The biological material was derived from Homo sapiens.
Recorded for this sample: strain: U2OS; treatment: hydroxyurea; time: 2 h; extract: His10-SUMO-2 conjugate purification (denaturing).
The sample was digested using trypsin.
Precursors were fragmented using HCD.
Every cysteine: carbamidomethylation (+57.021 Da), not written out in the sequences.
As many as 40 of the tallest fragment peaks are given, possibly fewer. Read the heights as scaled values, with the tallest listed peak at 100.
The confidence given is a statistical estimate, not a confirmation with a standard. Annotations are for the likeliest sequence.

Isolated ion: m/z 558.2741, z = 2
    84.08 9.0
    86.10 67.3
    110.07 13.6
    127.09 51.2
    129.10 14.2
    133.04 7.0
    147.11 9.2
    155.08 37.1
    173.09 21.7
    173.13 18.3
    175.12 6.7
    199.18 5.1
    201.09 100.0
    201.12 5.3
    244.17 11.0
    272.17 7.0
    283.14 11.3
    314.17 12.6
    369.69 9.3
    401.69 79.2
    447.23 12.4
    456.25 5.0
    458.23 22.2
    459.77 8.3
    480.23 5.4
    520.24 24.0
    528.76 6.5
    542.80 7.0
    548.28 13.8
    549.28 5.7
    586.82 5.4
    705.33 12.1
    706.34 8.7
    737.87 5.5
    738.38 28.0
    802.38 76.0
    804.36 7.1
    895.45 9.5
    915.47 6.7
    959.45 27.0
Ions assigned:
84.08 imm. K-NH3
86.10 imm. L/I
127.09 internal PG-CO
129.10 y1-H2O
147.11 y1
155.08 internal PG
173.09 a2
201.09 b2
283.14 internal PGQ
314.17 b3
369.69 y7-CH4SO^2
401.69 y7^2
456.25 y4-CH4SO
458.23 y8^2
520.24 y4
705.33 y6
738.38 y7-CH4SO
802.38 y7
915.47 y8
Suggested sequence: AELPGQPEM[Oxidation]K [confident, 99%]
Theoretical neutral mass: 1114.5329 Da | Share of listed intensity explained: 75% | From protein: Ras-responsive element-binding protein 1 (RREB1, Q92766) | Precursor neutral mass: 1114.534 Da | Stretches of unproven order: A1-E2, G5-Q6, P7-M9